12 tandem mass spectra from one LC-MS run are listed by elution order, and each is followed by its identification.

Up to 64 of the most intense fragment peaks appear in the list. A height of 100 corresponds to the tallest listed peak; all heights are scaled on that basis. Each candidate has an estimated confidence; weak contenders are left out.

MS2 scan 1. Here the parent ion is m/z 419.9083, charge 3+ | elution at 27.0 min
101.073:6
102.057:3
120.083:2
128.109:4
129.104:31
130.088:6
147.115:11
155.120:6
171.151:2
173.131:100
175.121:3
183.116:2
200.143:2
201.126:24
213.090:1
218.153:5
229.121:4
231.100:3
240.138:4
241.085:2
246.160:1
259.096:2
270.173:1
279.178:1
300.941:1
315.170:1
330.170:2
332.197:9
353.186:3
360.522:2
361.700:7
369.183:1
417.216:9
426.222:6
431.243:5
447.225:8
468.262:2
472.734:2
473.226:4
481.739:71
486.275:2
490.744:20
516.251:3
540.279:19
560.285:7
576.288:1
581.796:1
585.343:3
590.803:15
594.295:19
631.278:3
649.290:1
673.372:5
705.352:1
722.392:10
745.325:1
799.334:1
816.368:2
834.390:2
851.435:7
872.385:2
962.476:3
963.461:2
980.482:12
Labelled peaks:
175.12 y_1
246.16 y_2
431.24 y_4
560.29 y_5
673.37 y_6
200.14 b_2
486.28 b_5
585.34 b_6
183.12 b_2-NH3
240.14 b_3-NH3
120.08 b_3-H2O(2+)
468.26 b_5-H2O
101.07 Q immonium
102.06 E immonium
Best candidate: AKGQTVIENAAR, good
Modifications: none | Theoretical neutral mass: 1256.6837 Da | Error: +15.4 ppm | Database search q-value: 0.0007

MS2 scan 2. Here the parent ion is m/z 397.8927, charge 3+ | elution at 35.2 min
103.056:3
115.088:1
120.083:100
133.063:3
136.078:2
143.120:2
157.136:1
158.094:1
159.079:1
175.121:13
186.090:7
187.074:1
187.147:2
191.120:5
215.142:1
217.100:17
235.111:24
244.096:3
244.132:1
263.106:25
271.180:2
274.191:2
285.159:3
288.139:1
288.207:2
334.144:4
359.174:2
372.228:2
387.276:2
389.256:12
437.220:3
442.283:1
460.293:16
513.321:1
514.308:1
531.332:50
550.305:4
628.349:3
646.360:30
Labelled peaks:
175.12 y_1
274.19 y_2
387.28 y_3
158.09 y_1-NH3
143.12 a_2
136.08 Y immonium
Best candidate: GIRYEGEIVR, good
Modifications: none | Theoretical neutral mass: 1190.6408 Da | Error: +13.0 ppm | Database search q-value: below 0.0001

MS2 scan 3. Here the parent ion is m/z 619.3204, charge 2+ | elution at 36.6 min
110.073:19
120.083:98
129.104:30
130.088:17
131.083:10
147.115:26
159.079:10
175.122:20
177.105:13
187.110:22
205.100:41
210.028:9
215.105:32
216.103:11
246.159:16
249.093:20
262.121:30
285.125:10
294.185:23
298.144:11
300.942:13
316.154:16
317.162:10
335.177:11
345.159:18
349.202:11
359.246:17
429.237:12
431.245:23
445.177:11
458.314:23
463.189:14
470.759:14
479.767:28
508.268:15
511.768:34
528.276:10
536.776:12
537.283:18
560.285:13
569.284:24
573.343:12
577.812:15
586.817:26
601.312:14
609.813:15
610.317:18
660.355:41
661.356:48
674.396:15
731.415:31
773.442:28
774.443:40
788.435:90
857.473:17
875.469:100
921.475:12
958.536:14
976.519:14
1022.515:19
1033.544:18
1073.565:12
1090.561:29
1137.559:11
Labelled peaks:
175.12 y_1
246.16 y_2
359.25 y_3
458.31 y_4
573.34 y_5
674.40 y_6
731.42 y_7
788.44 y_8
875.47 y_9
976.52 y_10
1033.54 y_11
1090.56 y_12
205.10 b_2
262.12 b_3
429.24 y_9-H2O(2+)
508.27 y_11-H2O(2+)
536.78 y_12-H2O(2+)
345.16 b_4-H2O
177.11 a_2
610.32 precursor-H2O(2+)
131.08 GT-CO internal
159.08 GT internal
187.11 DV-CO internal
215.11 DV internal
216.10 GGT internal
298.14 TDV-H2O internal
316.15 TDV internal
120.08 F immonium
Best candidate: FGGTSGGTDVIAR, firm
Modifications: none | Theoretical neutral mass: 1236.6099 Da | Error: +13.2 ppm | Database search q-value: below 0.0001

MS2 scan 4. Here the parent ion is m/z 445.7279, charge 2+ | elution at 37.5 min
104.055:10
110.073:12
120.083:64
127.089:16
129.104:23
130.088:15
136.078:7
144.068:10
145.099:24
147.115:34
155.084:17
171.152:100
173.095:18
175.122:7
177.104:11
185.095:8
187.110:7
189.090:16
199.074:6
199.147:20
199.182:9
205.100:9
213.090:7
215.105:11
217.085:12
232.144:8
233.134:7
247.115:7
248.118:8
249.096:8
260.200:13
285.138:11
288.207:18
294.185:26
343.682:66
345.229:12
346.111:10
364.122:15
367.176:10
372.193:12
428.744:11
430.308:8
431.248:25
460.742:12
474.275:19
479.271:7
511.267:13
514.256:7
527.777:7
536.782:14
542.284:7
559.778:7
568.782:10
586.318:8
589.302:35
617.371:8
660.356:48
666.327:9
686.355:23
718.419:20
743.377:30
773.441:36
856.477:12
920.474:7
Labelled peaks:
175.12 y_1
232.14 y_2
345.23 y_3
474.28 y_4
589.30 y_5
686.36 y_6
343.68 y_6(2+)
743.38 y_7
372.19 y_7(2+)
205.10 b_2
177.10 a_2
120.08 F immonium
Best candidate: FGPDEIGR, firm
Modifications: none | Theoretical neutral mass: 889.4294 Da | Error: +13.3 ppm | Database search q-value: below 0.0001
Probably co-isolated: VVDTM(ox)ITQHFK, charge 3, m/z 445.57; its peaks: y_1 147.12, b_2 199.15, y_2 294.19, y_3 431.25, y_5 660.36, y_6 773.44, y_7 920.47

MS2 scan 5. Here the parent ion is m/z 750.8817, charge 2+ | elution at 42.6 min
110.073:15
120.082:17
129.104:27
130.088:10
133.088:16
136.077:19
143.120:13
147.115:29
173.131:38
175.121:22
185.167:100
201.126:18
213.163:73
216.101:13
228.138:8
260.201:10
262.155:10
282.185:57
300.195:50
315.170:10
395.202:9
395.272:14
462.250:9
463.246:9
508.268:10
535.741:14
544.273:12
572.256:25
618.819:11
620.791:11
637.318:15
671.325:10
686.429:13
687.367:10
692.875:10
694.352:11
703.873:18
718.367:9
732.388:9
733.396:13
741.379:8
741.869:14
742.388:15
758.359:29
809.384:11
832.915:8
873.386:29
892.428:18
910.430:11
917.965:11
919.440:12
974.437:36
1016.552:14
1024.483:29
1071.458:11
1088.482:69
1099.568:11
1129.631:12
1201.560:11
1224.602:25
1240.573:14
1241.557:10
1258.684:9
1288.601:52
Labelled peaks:
175.12 y_1
262.16 y_2
572.26 y_4
671.33 y_5
758.36 y_6
873.39 y_7
974.44 y_8
1088.48 y_9
1201.56 y_10
1288.60 y_11
213.16 b_2
300.20 b_3
809.38 y_7-CH4SO
1024.48 y_9-CH4SO
1071.46 y_9-NH3
535.74 y_9-H2O(2+)
1224.60 y_11-CH4SO
282.19 b_3-H2O
395.27 b_4-H2O
185.17 a_2
741.87 precursor-H2O(2+)
173.13 SI-CO internal
201.13 SI internal
216.10 NT internal
228.14 IN internal
315.17 SIN internal
136.08 Y immonium
Best candidate: IVSINTDSVYM(ox)SR, firm
Modifications: oxidation on M11 | Theoretical neutral mass: 1499.7290 Da | Error: +13.2 ppm | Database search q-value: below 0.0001

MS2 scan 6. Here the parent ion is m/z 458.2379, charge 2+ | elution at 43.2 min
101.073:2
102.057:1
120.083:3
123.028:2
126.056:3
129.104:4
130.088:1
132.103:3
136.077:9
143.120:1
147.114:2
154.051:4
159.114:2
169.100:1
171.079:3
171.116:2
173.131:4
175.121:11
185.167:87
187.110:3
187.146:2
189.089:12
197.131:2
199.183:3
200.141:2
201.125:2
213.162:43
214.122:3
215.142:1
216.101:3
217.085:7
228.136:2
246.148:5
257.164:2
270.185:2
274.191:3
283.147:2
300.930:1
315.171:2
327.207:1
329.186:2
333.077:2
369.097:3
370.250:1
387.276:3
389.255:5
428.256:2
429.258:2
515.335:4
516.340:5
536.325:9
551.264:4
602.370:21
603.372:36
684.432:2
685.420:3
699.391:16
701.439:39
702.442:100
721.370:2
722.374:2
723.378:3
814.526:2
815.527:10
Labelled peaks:
175.12 y_1
389.26 y_3
536.33 y_4
699.39 y_5
217.09 b_2
189.09 a_2
102.06 E immonium
120.08 F immonium
136.08 Y immonium
Best candidate: SEYFTIR, good
Modifications: none | Theoretical neutral mass: 914.4498 Da | Error: +12.5 ppm | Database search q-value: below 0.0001 | Source protein: Amino acid ABC transporter permease (KII88_03185, A0AB35FYG3)

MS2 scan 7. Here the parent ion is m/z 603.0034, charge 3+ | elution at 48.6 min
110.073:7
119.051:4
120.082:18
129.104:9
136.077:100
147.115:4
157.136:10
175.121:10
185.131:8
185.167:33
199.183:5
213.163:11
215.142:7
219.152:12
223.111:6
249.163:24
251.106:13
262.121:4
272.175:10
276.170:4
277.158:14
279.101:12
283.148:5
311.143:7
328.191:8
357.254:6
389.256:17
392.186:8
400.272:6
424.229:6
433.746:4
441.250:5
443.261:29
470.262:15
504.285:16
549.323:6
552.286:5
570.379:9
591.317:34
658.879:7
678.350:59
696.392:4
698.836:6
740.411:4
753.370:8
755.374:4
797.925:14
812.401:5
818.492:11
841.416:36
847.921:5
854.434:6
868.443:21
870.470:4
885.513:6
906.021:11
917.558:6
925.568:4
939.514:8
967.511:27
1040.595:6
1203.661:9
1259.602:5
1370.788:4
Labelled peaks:
175.12 y_1
272.18 y_2
400.27 y_3
570.38 y_5
925.57 y_8
1040.60 y_9
1203.66 y_10
658.88 y_11(2+)
740.41 y_12(2+)
797.93 y_13(2+)
213.16 b_2
328.19 b_3
185.17 a_2
392.19 IDY internal
136.08 Y immonium
Best candidate: VIDYIYDNQLGLKPR, firm
Modifications: none | Theoretical neutral mass: 1805.9676 Da | Error: +11.5 ppm | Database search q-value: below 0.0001

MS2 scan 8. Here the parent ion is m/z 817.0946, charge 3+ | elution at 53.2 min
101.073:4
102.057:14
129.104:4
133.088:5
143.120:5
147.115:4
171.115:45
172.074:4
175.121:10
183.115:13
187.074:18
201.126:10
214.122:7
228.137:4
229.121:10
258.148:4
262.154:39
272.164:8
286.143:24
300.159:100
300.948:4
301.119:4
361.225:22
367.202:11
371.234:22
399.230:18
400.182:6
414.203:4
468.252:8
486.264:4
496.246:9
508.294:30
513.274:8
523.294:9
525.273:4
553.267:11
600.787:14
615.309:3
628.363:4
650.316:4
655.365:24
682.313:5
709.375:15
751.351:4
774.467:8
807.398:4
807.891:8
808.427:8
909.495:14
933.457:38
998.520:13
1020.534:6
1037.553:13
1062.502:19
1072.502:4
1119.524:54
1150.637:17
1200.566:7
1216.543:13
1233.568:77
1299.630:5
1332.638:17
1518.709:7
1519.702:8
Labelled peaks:
147.12 y_1
367.20 y_3
523.29 y_5
262.15 y_5(2+)
709.38 y_6
909.50 y_8
1037.55 y_9
1150.64 y_10
486.26 b_4
615.31 b_5
1072.50 b_10
1200.57 b_11
600.79 b_11(2+)
1299.63 b_12
650.32 b_12(2+)
129.10 y_1-H2O
1020.53 y_9-NH3
468.25 b_4-H2O
101.07 Q immonium
102.06 E immonium
Best candidate: DKIEEATNGNQVIQTVWGVGYK, firm
Modifications: none | Theoretical neutral mass: 2448.2285 Da | Error: +13.7 ppm | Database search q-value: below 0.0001 | Source protein: DNA-binding response regulator, OmpR family (C122C_0779, A0A9Q3SZC8)
Probably co-isolated: IGEVNGEDYFFVSR, charge 2, m/z 816.40; its peaks: b_2 171.12, y_1 175.12, b_3 300.16, y_3 361.23, b_4 399.23, y_4 508.29, b_5 513.27, y_5 655.37, y_7 933.46, y_8 1062.50, y_9 1119.52, y_10 1233.57, y_11 1332.64, y_13 1518.71

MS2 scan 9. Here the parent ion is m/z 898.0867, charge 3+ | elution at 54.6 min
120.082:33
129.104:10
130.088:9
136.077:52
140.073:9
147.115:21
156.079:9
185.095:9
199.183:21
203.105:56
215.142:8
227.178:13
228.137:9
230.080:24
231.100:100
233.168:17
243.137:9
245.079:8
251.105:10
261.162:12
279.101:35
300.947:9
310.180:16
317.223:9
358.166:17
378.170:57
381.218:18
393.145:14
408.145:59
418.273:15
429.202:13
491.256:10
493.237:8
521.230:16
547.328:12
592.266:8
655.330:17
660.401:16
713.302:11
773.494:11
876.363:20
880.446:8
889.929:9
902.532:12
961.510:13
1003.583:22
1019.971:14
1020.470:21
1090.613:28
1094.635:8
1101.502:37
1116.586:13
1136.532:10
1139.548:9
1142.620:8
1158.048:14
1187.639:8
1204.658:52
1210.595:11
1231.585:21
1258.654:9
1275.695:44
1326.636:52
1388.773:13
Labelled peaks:
147.12 y_1
310.18 y_2
381.22 y_3
1326.64 y_11
889.93 y_15(2+)
1019.97 y_17(2+)
1101.50 y_18(2+)
1158.05 y_19(2+)
1231.59 y_20(2+)
231.10 b_2
378.17 b_3
491.26 b_4
129.10 y_1-H2O
130.09 y_1-NH3
203.11 a_2
233.17 FL-CO internal
245.08 ED internal
261.16 FL internal
120.08 F immonium
136.08 Y immonium
1020.47 y_17(2+) 13C
Best candidate: TEFLYMESDHLPTEDEQFVAYK, good
Modifications: none | Theoretical neutral mass: 2691.2051 Da | Error: +12.3 ppm | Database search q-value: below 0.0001
Probably co-isolated: YDELANSTEILETGIK, charge 2, m/z 898.46; its peaks: b_2 279.10, y_3 317.22, b_3 408.15, y_4 418.27, b_4 521.23, b_5 592.27, y_6 660.40, y_8 902.53, y_9 1003.58, y_10 1090.61, b_10 1136.53, y_11 1204.66, y_12 1275.70, y_13 1388.77

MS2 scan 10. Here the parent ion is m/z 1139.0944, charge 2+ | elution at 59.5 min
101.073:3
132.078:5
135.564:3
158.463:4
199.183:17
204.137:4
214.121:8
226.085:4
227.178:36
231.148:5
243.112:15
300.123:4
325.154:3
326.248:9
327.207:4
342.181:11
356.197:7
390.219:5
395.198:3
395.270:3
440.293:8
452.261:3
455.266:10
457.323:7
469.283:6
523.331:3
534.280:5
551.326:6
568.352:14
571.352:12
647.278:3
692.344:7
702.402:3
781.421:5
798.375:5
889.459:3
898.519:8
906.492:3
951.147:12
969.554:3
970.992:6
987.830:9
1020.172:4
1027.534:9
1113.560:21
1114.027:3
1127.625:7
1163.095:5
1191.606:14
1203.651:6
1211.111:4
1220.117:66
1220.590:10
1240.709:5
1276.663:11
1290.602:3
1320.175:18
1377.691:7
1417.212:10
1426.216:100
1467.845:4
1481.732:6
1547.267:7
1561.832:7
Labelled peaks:
571.35 y_5
898.52 y_8
969.55 y_9
1127.63 y_11
1240.71 y_12
1467.85 y_15
647.28 b_6
Best candidate: VGDM(ox)IDYGGLLGTAPVMPVVEK, good
Modifications: oxidation on M4 | Theoretical neutral mass: 2276.1432 Da | Error: +13.6 ppm | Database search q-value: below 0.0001 | Source protein: UPF0210 protein C122C_1217 (C122C_1217, A0A9Q3XTA6)

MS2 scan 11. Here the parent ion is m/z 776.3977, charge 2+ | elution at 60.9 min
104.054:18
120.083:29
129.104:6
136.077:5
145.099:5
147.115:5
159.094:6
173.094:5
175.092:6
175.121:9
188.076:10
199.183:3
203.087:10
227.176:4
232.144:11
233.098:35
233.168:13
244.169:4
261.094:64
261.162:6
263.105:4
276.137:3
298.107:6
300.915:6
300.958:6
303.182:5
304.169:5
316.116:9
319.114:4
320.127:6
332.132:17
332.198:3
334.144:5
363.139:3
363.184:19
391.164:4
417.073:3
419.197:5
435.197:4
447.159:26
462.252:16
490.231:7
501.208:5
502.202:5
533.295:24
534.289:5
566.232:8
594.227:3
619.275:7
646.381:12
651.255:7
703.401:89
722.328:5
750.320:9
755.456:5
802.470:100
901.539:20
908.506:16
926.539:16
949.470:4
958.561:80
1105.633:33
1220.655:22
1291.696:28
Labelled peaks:
175.12 y_1
232.14 y_2
363.18 y_3
462.25 y_4
533.30 y_5
646.38 y_6
703.40 y_7
802.47 y_8
901.54 y_9
958.56 y_10
1105.63 y_11
1220.66 y_12
1291.70 y_13
261.09 b_2
332.13 b_3
447.16 b_4
594.23 b_5
651.26 b_6
750.32 b_7
233.10 a_2
566.23 a_5
722.33 a_7
263.11 DF internal
298.11 EAD-H2O internal
304.17 FGV internal
316.12 EAD internal
320.13 DFG internal
334.14 ADF internal
391.16 ADFG internal
419.20 DFGV internal
104.05 M immonium
120.08 F immonium
Best candidate: MEADFGVVGLAVMGR, firm
Modifications: none | Theoretical neutral mass: 1550.7585 Da | Error: +14.4 ppm | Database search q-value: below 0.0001

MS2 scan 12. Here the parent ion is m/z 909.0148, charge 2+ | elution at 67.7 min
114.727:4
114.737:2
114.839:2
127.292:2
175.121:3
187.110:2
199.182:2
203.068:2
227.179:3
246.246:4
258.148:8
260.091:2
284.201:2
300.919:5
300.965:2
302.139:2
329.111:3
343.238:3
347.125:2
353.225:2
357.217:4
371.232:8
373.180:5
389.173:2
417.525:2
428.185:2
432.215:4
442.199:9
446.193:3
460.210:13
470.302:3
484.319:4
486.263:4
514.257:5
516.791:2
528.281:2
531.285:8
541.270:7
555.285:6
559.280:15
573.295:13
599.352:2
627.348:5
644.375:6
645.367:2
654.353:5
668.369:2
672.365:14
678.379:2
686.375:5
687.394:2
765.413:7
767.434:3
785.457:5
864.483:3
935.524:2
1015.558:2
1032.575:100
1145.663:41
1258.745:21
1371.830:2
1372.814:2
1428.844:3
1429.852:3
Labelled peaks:
175.12 y_1
678.38 y_5
765.41 y_6
864.48 y_7
935.52 y_8
1032.58 y_9
516.79 y_9(2+)
1145.66 y_10
1258.75 y_11
1371.83 y_12
1428.84 y_13
187.11 b_2
302.14 b_3
389.17 b_4
446.19 b_5
559.28 b_6
672.37 b_7
785.46 b_8
428.19 b_5-H2O
541.27 b_6-H2O
654.35 b_7-H2O
767.43 b_8-H2O
531.29 a_6
199.18 LI-CO internal
203.07 SD internal
227.18 LI internal
258.15 SGL internal
260.09 DSG internal
284.20 GLI internal
347.13 SDSG internal
371.23 SGLI internal
1429.85 y_13 13C
Best candidate: VSDSGLILPAVSFGLWR, firm
Modifications: none | Theoretical neutral mass: 1815.9883 Da | Error: +14.7 ppm | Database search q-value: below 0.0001

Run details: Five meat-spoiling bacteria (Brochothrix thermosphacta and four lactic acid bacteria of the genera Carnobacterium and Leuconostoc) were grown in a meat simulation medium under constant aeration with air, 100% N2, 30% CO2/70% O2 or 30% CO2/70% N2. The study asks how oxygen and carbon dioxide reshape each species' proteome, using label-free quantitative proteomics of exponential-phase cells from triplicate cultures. The proteins underwent trypsin digestion. Which instrument and fragmentation? Q Exactive HF-X and HCD.